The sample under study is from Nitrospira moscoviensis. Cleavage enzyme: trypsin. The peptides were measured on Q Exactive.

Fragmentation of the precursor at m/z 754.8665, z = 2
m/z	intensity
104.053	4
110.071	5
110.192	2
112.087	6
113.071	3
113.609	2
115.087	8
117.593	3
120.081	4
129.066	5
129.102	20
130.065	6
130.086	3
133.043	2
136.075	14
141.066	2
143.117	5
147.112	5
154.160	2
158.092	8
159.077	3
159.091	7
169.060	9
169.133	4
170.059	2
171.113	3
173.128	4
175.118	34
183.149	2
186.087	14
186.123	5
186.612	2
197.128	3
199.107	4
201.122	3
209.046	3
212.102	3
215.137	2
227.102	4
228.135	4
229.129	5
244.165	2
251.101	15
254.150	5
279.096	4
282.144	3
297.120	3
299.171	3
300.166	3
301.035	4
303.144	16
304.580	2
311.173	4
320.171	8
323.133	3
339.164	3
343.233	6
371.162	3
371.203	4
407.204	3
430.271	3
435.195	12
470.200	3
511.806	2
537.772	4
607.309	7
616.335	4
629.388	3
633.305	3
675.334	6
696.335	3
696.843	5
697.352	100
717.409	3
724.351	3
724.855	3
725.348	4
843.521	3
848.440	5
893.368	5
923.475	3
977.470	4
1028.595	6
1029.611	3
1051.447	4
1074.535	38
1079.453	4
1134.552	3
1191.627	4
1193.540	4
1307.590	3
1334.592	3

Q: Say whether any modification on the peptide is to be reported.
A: Modifications to report: none.

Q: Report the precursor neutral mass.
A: 1507.718 Da, where the mass equals 2 times (m/z − 1.00728).

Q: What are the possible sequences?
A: DYRPEMTWLAAR 0.99

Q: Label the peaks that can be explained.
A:
imm. M 104.053
imm. R-NH3 112.087
imm. Y 136.075
y1-NH3 158.092
imm. W 159.091
y1 175.118
int. PE-CO 199.107
int. PE 227.102
y2-NH3 229.129
a2 251.101
b2 279.096
y3-NH3 300.166
int. YR 320.171
int. WLA 371.203
a3 407.204
y4 430.271
b3 435.195
y9(2+) 537.772
y10-NH3(2+) 607.309
y11(2+) 697.352
y6 717.409
y7 848.440
b7 893.368
y8 977.470
y9 1074.535
b8 1079.453

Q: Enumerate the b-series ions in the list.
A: b2, b3, b7 and b8.

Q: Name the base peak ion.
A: The peak at m/z 697.352 comes from y11(2+), that is, the last 11 residues (YRPEMTWLAAR), charge 2+.

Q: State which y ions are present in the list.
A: y1, y4, y6, y7, y8, y9 and y11.

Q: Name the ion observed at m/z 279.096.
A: m/z 279.096 represents b2, namely the first 2 residues (DY), charge 1+.